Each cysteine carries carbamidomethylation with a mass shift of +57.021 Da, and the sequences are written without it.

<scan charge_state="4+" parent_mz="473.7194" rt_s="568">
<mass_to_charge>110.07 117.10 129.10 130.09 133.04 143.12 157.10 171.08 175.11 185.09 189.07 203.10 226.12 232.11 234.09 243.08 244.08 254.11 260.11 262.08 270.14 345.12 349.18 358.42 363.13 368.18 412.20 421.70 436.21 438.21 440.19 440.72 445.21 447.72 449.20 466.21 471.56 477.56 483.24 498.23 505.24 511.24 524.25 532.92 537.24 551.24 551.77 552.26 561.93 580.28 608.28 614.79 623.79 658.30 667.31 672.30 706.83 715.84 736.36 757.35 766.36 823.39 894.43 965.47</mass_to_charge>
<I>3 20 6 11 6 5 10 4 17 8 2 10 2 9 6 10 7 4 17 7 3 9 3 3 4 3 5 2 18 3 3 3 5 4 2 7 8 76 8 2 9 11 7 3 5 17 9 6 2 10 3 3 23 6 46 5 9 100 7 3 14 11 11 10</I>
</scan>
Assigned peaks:
- y3+, 349.18
- y4+, 436.21
- y5+, 551.24
- y7+, 736.36
- y8+, 823.39
- y8++, 412.20
- y9+, 894.43
- y9++, 447.72
- y10+, 965.47
- y10++, 483.24
- y11++, 551.77
- y11+++, 368.18
- y12++, 580.28
- y13++, 623.79
- y14++, 667.31
- y14+++, 445.21
- y15++, 715.84
- y15+++, 477.56
- y16++, 766.36
- y16+++, 511.24
- b2+, 260.11
- y13-H2O++, 614.79
- y14-H2O++, 658.30
- y15-H2O++, 706.83
- y16-H2O++, 757.35
- a2+, 232.11
- PS-CO internal, 157.10
- TT-CO internal, 175.11
- PS internal, 185.09
- TT internal, 203.10
- CT-CO internal, 234.09
- CT-H2O internal, 244.08
- CT internal, 262.08
- CTT-H2O internal, 345.12
- CTT internal, 363.13
- PSSGH internal, 466.21
- PSSGHA internal, 537.24
- imm(H), 110.07
- imm(C(cam)), 133.04
Match: VCTTPSSGHAASGKDSSSR
Confidence in the match: high, 99%
Other candidates: n/a
Calculated monoisotopic mass: 1890.8490 Da
Share of listed intensity explained: 80%
Bonds covered: 14 of 18
Neutral mass: 1890.848 Da
Order taken from the database: V1-C2, G13-K14, S17-R19

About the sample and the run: Sample details: run type: standard. Spectra were acquired by HCD fragmentation. These are synthetic peptides, not a digest.